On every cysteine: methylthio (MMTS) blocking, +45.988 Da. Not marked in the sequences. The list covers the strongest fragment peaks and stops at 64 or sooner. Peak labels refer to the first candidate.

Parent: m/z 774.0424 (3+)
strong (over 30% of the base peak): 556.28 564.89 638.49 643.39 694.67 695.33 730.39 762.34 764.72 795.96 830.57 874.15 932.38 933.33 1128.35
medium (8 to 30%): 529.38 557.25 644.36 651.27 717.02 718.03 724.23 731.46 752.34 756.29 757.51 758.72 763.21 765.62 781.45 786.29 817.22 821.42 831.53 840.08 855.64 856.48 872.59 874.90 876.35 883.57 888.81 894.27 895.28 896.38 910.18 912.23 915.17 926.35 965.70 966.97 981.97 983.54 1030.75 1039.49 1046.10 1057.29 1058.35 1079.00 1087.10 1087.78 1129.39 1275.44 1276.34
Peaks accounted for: 556.28 [y5]; 643.39 [y6 +S]; 730.39 [y7 +S]; 817.22 [y8 +S]; 932.38 [y9 +D]; 651.27 [b5]; 894.27 [b8 +TAA]; 1057.29 [b9 +Y]; 1128.35 [b10 +A]; 564.89 [b10²⁺]; 1275.44 [b11 +F]; 638.49 [b11²⁺]; 694.67 [b12²⁺ +I]; 795.96 [b14²⁺ +DS]; 966.97 [b18²⁺]; 876.35 [b8-H2O]; 830.57 [b15-H2O²⁺]; 752.34 [b6 or b13²⁺]; 557.25 [y5 iso1]; 644.36 [y6 iso1]; 731.46 [y7 iso1]; 895.28 [b8 iso1]; 933.33 [y9 iso1]; 1058.35 [b9 iso1]; 1129.39 [b10 iso1]; 1276.34 [b11 iso1]
Peptide matches:
- NPEYFTAAYAFIDSSSPAQLK | very high, 99%
PTMs: none
Calculated mass: 2319.1059 Da
Precursor mass error: -0.2 ppm
Backbone bonds with an ion: 11 of 20
Observed mass: 2319.105 Da
Order taken from the database: N1-F5, T6-A8, P17-A18, Q19-K21

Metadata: Taxonomy: Bemisia tabaci. Adults ground in liquid nitrogen, TCA-acetone precipitation, urea solubilisation, DTT reduction, MMTS blocking, trypsin digestion, SPE desalting; nanoLC C18 on LTQ Orbitrap Velos, top-10 DDA, triplicate injections with blanks. Sample conditions: material: whole adult insects; medium: cotton seedlings. The digest was prepared with trypsin. Instrument: LTQ Orbitrap Velos. Fragments were measured at unit resolution, so match them within 0.5 m/z.